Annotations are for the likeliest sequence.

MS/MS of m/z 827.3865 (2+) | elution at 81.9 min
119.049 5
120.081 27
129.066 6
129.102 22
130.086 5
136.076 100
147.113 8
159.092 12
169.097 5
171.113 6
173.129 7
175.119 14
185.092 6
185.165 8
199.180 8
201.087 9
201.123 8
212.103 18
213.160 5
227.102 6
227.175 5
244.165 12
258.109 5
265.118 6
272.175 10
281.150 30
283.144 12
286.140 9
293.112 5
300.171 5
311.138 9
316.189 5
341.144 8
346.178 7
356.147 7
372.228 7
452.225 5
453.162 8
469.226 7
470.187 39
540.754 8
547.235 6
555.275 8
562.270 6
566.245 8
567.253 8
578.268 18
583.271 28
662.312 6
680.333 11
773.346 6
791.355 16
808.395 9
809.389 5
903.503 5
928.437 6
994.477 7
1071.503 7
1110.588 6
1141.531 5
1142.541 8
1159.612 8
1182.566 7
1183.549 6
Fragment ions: 120.081 -> imm(F) | 129.066 -> int(GA) | 136.076 -> imm(Y) | 201.087 -> int(AE) | 212.103 -> b2 | 227.102 -> int(PE) | 258.109 -> int(GAE) | 265.118 -> int(EY-CO) | 281.150 -> y2 | 293.112 -> int(EY) | 341.144 -> b3 | 346.178 -> int(PFT) | 356.147 -> int(PEE) | 453.162 -> b4-NH3 | 469.226 -> int(PEEI) | 470.187 -> b4 | 555.275 -> a5 | 566.245 -> b5-NH3 | 583.271 -> b5 | 662.312 -> b6-H2O | 680.333 -> b6 | 809.389 -> b7-H2O | 928.437 -> b8 | 1071.503 -> y10
Proposed peptides:
1. NPEEIPFTSTGAEYV - confident
Theoretical neutral mass: 1652.7570 Da | Backbone bonds with an ion: 7 of 14 | Protein match: Glyceraldehyde-3-phosphate dehydrogenase (GAP, D7FSU9) | Protein positions: 122-136 | Residues the ladder does not order: N1-P2, F7-T8, S9-E13, Y14-V15

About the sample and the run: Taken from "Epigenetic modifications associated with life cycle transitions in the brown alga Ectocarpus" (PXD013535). The analysed material came from Ectocarpus siliculosus. Conditions of this sample: strain: Ec32; material: histones from isolated nuclei; extract: acid-extracted histones, SDS-PAGE gel band, protease digest. Enzyme used for proteolysis: trypsin. MS2 spectra: HCD, acquired on Q Exactive HF-X.